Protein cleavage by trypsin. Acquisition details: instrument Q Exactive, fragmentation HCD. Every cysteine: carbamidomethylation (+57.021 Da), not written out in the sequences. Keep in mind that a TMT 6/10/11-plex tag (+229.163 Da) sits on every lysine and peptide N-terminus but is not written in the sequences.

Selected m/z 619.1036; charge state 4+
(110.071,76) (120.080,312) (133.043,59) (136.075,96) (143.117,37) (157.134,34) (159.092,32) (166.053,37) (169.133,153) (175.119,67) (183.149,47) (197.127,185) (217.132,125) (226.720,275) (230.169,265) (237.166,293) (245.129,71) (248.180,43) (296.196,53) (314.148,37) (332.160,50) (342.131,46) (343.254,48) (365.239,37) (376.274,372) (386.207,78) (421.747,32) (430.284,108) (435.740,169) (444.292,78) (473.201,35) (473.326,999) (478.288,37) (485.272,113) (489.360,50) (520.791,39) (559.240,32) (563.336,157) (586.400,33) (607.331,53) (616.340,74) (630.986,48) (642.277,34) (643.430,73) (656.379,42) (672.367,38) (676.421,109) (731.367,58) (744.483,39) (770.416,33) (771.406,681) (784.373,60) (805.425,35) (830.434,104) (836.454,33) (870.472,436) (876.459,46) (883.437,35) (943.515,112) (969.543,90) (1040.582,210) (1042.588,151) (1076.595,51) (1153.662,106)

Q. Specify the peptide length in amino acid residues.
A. 20 amino acid residues.

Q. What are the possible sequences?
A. ISPEDVVALPFSSGTTGLPK, 99%

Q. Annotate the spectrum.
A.
immonium F	120.080
PF-CO internal	217.132
tag ion	230.169
y2^2	237.166
PF internal	245.129
PFS-H2O internal	314.148
PFS internal	332.160
PED internal	342.131
b1	343.254
y1	376.274
b2	430.284
y2	473.326
y4	643.430
b4	656.379
y5	744.483
b5	771.406
b6	870.472
b7	969.543
b8	1040.582
b9	1153.662

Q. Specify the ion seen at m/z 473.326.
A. mz=473.326; ion=y2; description=the last 2 residues (PK), charge 1+

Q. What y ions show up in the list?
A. y1, y2, y4 and y5.